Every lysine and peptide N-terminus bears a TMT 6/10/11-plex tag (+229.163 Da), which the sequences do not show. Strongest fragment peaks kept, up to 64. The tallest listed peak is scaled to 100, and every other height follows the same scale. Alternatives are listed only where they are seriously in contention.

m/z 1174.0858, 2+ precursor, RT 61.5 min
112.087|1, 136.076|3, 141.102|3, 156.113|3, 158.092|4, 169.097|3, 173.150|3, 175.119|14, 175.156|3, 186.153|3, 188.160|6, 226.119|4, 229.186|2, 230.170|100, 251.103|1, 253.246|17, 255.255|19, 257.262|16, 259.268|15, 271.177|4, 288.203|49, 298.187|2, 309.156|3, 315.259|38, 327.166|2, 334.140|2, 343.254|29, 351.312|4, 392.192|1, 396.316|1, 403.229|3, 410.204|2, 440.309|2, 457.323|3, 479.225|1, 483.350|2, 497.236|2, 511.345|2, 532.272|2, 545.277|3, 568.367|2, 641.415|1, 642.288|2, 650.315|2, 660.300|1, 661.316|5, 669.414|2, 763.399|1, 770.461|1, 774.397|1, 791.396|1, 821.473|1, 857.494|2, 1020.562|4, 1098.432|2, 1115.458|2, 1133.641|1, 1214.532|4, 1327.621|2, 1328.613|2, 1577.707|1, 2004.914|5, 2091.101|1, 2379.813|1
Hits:
1) IPAGTTSYLVNQD[Dehydrated]DEEDLR, 0.30
2) LPAGTTSYLVNQD[Dehydrated]DEEDLR, 0.30
3) IPAGTTSYLVNQDD[Dehydrated]EEDLR, 0.25
Measured neutral mass: 2346.157 Da
Matched peaks, assuming the first:
112.09  immonium R-NH3
136.08  immonium Y
141.10  internal PA-CO
158.09  y1-NH3
169.10  internal PA
175.12  y1
226.12  internal PAG
230.17  cleaved tag
251.10  internal SY
271.18  y2-NH3
288.20  y2
315.26  a1
327.17  internal PAGT
343.25  b1
403.23  y3
440.31  b2
483.35  a3
511.35  b3
532.27  y4
568.37  b4
641.42  a5
661.32  y5
669.41  b5
770.46  b6
857.49  b7
1020.56  b8
1098.43  y9-NH3
1115.46  y9
1133.64  b9
1214.53  y10
1327.62  y11
1577.71  y13
2004.91  y18

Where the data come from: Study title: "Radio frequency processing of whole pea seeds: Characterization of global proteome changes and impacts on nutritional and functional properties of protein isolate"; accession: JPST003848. Source species: Lathyrus oleraceus subsp. oleraceus. Sample conditions: material: seed protein isolate. The enzyme used for digestion was trypsin. The experiment used Q Exactive as its mass spectrometer.